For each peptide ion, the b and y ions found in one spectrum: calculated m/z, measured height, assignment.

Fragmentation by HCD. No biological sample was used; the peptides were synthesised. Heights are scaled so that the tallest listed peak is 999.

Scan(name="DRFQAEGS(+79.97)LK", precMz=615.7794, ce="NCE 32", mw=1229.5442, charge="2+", msms=[(147.113, 979, "y1"), (260.197, 300, "y2"), (272.135, 150, "b2"), (309.653, 20, "b5 2+"), (374.175, 20, "b6 2+"), (419.204, 90, "b3"), (484.217, 20, "y4"), (547.262, 290, "b4"), (613.259, 20, "y5"), (618.299, 410, "b5"), (684.296, 30, "y6"), (747.342, 999, "b6"), (804.363, 250, "b7")])

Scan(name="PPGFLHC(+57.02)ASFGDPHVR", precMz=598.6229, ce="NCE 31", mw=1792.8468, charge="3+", msms=[(175.119, 90, "y1"), (254.653, 140, "y4 2+"), (274.187, 40, "y2"), (312.167, 10, "y5 2+"), (325.176, 60, "b6 2+"), (399.203, 30, "b4"), (405.192, 200, "b7 2+"), (411.246, 20, "y3"), (414.212, 30, "y7 2+"), (440.710, 110, "b8 2+"), (484.226, 100, "b9 2+"), (508.299, 999, "y4"), (512.287, 90, "b5"), (573.261, 10, "y10 2+"), (586.271, 20, "b11 2+"), (623.326, 30, "y5"), (641.791, 50, "y11 2+"), (643.785, 120, "b12 2+"), (649.346, 150, "b6"), (680.347, 170, "y6"), (810.375, 20, "b15 2+"), (827.416, 130, "y7"), (848.904, 180, "y15 2+"), (880.413, 30, "b8"), (914.448, 200, "y8"), (967.445, 30, "b9"), (985.485, 140, "y9"), (1145.516, 60, "y10"), (1282.575, 10, "y11")])

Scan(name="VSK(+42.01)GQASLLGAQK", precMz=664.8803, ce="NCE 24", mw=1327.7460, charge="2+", msms=[(147.113, 100, "y1"), (187.108, 80, "b2"), (275.171, 130, "y2"), (346.208, 100, "y3"), (357.213, 140, "b3"), (403.230, 430, "y4"), (414.235, 80, "b4"), (516.314, 190, "y5"), (542.293, 140, "b5"), (571.830, 949, "y11 2+"), (613.330, 110, "b6"), (615.346, 579, "y12 2+"), (629.398, 140, "y6"), (716.430, 370, "y7"), (787.467, 450, "y8"), (813.446, 90, "b8"), (915.526, 210, "y9"), (926.531, 130, "b9"), (972.547, 999, "y10"), (1054.589, 40, "b11"), (1142.653, 130, "y11"), (1182.648, 40, "b12")])

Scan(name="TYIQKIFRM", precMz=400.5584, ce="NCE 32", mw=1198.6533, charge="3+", msms=[(150.058, 30, "y1"), (265.118, 130, "b2"), (306.159, 100, "y2"), (347.707, 60, "y5 2+"), (411.736, 50, "y6 2+"), (453.228, 539, "y3"), (468.278, 150, "y7 2+"), (549.810, 70, "y8 2+"), (566.312, 719, "y4"), (694.407, 999, "y5"), (822.465, 579, "y6"), (935.549, 30, "y7")])

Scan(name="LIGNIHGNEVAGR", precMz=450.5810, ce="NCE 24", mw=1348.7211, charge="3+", msms=[(227.175, 60, "b2"), (303.178, 20, "y3"), (402.246, 10, "y4"), (420.210, 100, "y8 2+"), (476.752, 30, "y9 2+"), (533.773, 20, "y10 2+"), (562.284, 999, "y11 2+"), (618.826, 220, "y12 2+"), (645.331, 10, "y6"), (702.353, 80, "y7"), (839.412, 40, "y8")])

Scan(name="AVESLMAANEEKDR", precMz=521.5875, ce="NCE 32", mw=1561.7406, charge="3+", msms=[(171.113, 989, "b2"), (175.119, 390, "y1"), (290.146, 120, "y2"), (300.155, 110, "b3"), (387.187, 70, "b4"), (395.688, 150, "y6 2+"), (418.241, 180, "y3"), (431.207, 340, "y7 2+"), (466.725, 739, "y8 2+"), (500.271, 20, "b5"), (532.245, 999, "y9 2+"), (547.283, 220, "y4"), (588.788, 480, "y10 2+"), (632.304, 619, "y11 2+"), (637.308, 30, "b12 2+"), (676.326, 190, "y5"), (696.825, 949, "y12 2+"), (702.349, 40, "b7"), (746.359, 30, "y13 2+"), (790.369, 509, "y6"), (861.406, 789, "y7"), (932.443, 999, "y8"), (1063.484, 470, "y9"), (1176.568, 70, "y10")])

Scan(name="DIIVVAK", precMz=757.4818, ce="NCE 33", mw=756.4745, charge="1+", msms=[(147.113, 80, "y1"), (218.150, 150, "y2"), (229.118, 400, "b2"), (317.218, 280, "y3"), (342.202, 999, "b3"), (416.287, 190, "y4"), (441.271, 679, "b4"), (529.371, 60, "y5"), (540.339, 140, "b5"), (611.376, 20, "b6")])

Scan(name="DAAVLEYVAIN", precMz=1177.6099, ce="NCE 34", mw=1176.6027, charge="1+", msms=[(133.061, 50, "y1"), (187.071, 130, "b2"), (246.145, 60, "y2"), (258.108, 819, "b3"), (317.182, 20, "y3"), (357.177, 999, "b4"), (470.261, 490, "b5"), (599.304, 769, "b6"), (762.367, 519, "b7"), (861.435, 180, "b8"), (932.472, 60, "b9")])

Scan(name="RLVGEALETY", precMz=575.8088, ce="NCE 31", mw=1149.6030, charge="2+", msms=[(182.081, 579, "y1"), (270.192, 20, "b2"), (283.129, 699, "y2"), (313.685, 40, "b6 2+"), (369.261, 40, "b3"), (370.227, 50, "b7 2+"), (412.171, 20, "y3"), (434.748, 30, "b8 2+"), (485.272, 90, "b9 2+"), (555.325, 150, "b5"), (626.362, 470, "b6"), (739.446, 599, "b7"), (868.489, 999, "b8"), (969.536, 260, "b9")])

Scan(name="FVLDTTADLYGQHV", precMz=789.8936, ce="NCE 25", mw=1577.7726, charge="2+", msms=[(247.144, 999, "b2"), (360.228, 160, "b3"), (440.225, 240, "y4"), (475.255, 200, "b4"), (576.303, 180, "b5"), (603.289, 210, "y5"), (666.825, 260, "y12 2+"), (716.373, 120, "y6"), (831.400, 310, "y7"), (902.437, 470, "y8"), (1003.484, 410, "y9"), (1104.532, 380, "y10"), (1219.559, 559, "y11"), (1332.643, 699, "y12")])

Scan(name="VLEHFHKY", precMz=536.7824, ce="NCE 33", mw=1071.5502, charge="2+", msms=[(182.081, 440, "y1"), (213.160, 869, "b2"), (310.176, 899, "y2"), (342.202, 50, "b3"), (366.185, 460, "y5 2+"), (382.198, 40, "b6 2+"), (430.706, 370, "y6 2+"), (446.245, 729, "b7 2+"), (447.235, 769, "y3"), (479.261, 280, "b4"), (487.248, 999, "y7 2+"), (594.303, 450, "y4"), (626.330, 330, "b5"), (731.362, 559, "y5"), (763.389, 250, "b6"), (860.405, 759, "y6"), (973.489, 260, "y7")])

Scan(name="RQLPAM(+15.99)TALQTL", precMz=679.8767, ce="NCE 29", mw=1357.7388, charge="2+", msms=[(132.102, 350, "y1"), (233.150, 709, "y2"), (361.208, 130, "y3"), (398.251, 470, "b3"), (407.716, 270, "b7 2+"), (443.234, 509, "b8 2+"), (499.776, 170, "b9 2+"), (563.805, 80, "b10 2+"), (566.341, 80, "b5"), (614.329, 440, "b11 2+"), (713.376, 220, "b6"), (814.424, 210, "b7"), (885.461, 999, "b8"), (998.545, 879, "b9"), (1126.604, 729, "b10"), (1227.651, 100, "b11")])